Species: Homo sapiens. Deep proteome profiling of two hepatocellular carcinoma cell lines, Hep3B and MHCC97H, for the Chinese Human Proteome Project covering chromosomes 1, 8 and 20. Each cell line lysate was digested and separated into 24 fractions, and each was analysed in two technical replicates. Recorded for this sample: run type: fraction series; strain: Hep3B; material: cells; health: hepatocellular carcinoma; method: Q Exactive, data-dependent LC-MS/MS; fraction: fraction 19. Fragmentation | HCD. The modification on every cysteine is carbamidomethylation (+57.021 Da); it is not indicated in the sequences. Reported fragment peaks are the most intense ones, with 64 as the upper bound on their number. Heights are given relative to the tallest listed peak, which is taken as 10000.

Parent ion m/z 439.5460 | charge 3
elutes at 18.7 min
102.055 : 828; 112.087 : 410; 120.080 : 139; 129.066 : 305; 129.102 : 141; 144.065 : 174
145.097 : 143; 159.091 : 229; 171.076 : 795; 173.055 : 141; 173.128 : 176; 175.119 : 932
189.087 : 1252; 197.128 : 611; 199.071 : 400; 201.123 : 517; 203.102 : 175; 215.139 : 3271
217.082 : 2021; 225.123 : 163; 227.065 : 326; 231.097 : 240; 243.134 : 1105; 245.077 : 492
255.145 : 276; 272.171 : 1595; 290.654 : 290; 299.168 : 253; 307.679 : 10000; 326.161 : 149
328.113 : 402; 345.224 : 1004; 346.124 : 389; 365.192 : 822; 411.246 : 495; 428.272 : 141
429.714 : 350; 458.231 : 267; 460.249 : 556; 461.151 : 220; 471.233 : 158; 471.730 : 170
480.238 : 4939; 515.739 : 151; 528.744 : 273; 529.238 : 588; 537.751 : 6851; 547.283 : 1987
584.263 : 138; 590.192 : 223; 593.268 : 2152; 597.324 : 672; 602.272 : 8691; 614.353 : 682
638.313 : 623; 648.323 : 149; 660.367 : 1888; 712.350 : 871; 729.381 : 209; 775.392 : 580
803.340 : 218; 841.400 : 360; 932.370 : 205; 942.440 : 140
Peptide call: IEDTEDWRPR [0.99]
PTMs: none | Molecular formula: C56H85N17O20 | Calculated mass: 1315.6157 Da | Precursor error: +0.4 ppm | Bonds covered: 9 of 9 | Source protein: PDZ and LIM domain protein 5 (PDLIM5, Q96HC4) | Residues: 265-274 | Taxon: Homo sapiens | Neutral mass: 1315.616 Da
Annotated peaks: 102.055: Imm-E, 112.087: Imm-R-NH3, 159.091: Imm-W, 175.119: y1+, 189.087: internal DT-CO, 199.071: internal DT-H2O, 203.102: internal TE-CO, 215.139: a2+, 217.082: internal DT, 225.123: b2-H2O+, 227.065: internal ED-H2O, 231.097: internal TE, 243.134: b2+, 245.077: internal ED, 255.145: y2-NH3+, 272.171: y2+, 299.168: y4-NH3++, 307.679: y4++, 328.113: internal EDT-H2O, 346.124: internal EDT, 365.192: y5++, 411.246: y3-NH3+, 428.272: y3+, 429.714: y6++, 461.151: internal DTED, 471.233: y7-H2O++, 471.730: y7-NH3++, 480.238: y7++, 528.744: y8-H2O++, 529.238: y8-NH3++, 537.751: y8++, 593.268: y9-H2O++, 597.324: y4-NH3+, 602.272: y9++, 614.353: y4+, 712.350: y5-NH3+, 729.381: y5+, 841.400: y6-NH3+, 942.440: y7-NH3+